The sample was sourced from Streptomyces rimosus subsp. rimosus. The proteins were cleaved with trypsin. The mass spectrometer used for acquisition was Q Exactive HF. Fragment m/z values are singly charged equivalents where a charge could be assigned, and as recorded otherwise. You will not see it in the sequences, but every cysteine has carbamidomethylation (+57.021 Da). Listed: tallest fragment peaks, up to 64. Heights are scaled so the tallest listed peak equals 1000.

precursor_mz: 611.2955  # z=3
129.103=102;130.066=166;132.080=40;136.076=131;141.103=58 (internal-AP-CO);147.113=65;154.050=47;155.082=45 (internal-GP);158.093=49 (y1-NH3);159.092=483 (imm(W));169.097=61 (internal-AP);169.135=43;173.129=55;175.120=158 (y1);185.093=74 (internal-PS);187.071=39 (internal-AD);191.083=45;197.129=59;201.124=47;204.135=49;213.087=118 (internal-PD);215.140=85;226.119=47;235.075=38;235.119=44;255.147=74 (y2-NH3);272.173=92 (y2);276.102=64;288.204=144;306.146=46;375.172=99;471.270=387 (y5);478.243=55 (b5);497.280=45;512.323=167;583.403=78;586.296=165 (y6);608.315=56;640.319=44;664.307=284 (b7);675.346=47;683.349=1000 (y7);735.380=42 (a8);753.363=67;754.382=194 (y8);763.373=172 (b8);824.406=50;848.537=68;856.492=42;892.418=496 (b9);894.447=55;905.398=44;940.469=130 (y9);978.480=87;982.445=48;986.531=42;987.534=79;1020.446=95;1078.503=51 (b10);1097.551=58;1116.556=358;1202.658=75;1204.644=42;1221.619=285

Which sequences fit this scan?
1. HGPSVADVEWAPDGAAPR	99%